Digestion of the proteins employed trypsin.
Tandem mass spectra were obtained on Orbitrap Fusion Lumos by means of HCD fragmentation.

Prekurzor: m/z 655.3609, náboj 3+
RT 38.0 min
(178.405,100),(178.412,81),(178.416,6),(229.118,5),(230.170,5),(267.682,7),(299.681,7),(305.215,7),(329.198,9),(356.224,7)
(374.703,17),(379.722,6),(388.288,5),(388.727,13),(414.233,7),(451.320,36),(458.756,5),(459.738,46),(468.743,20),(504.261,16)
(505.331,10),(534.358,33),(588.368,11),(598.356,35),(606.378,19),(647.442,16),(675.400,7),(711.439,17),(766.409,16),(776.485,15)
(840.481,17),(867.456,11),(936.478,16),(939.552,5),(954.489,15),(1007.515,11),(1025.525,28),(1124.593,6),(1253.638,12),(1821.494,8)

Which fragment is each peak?
- 451.32: y1
- 598.36: y2
- 534.36: y2-64
- 1025.53: b7
- 606.38: b3
- 711.44: y3
- 840.48: y4
- 766.41: b4
- 647.44: y3-64
- 936.48: b6-18
- 954.49: b6
- 776.49: y4-64
- 1253.64: b9
- 588.37: b3-18
- 867.46: b5
- 1007.52: b7-18
- 505.33: b2
- 299.68: y2^2+
- 305.22: whole tag
- 356.22: y3^2+
- 267.68: y2-64^2+
- 1124.59: b8
- 939.55: y5

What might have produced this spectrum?
[TMTpro]-SLTC[Carbamidomethyl]TSAVEIM[Oxidation]K[TMTpro] - confident, 99%

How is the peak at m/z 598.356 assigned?
m/z 598.356 is assigned as y2, that is, the last 2 residues (MK), charge 1+.

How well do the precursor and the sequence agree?
Referenced to the computed m/z of 655.3611, the error is -0.3 ppm.